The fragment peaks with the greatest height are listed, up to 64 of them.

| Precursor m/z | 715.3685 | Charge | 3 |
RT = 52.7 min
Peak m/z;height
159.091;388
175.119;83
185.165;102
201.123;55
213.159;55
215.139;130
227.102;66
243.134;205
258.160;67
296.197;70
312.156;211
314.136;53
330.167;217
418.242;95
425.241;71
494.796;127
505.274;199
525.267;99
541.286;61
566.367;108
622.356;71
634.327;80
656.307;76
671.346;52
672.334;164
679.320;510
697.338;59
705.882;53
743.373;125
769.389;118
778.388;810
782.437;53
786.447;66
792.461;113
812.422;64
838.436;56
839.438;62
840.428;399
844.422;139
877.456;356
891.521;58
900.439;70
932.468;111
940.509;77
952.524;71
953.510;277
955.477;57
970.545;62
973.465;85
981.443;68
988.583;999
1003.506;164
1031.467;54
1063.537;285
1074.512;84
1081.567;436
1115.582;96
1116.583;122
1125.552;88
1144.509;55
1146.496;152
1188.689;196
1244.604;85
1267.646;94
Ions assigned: 175.119 -> y1 +R, 418.242 -> y4 +GSV, 505.274 -> y5 +S, 679.320 -> y6 +C(+71.04), 778.388 -> y7 +V, 877.456 -> y8 +V, 1063.537 -> y9 +W, 656.307 -> b5, 769.389 -> b6 +L, 840.428 -> b7 +A, 953.510 -> b8 +L, 1081.567 -> b9 +Q, 541.286 -> b9²⁺, 1267.646 -> b10 +W, 634.327 -> b10²⁺, 215.139 -> EL-CO internal, 243.134 -> EL internal, 159.091 -> imm. W
Assignment: LFHEELALQWVVC(+71.04)SGSVR
Probability correct: 90%
Molecular formula: C97H150N26O27S
Calculated mass: 2143.0884 Da
Mass error: -2.2 ppm
From protein: Dedicator of cytokinesis protein 7 (DOCK7, Q96N67)
Position in protein: 984-1001
Protein's organism: Homo sapiens
Precursor neutral mass: 2143.084 Da
Residues whose order the peaks leave open: L1-E5, G15-V17

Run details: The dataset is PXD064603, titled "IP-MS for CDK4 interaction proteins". The specimen is from Homo sapiens. The sample: strain: HEK-293T; material: cells; genotype: Flag empty vector; treatment: anti-Flag immunoprecipitation; time: 48 h after transfection; extract: Flag M2-agarose pull-down, SDS-PAGE. Proteolytic enzyme: trypsin. Acquisition details: instrument Orbitrap Fusion Lumos, fragmentation HCD.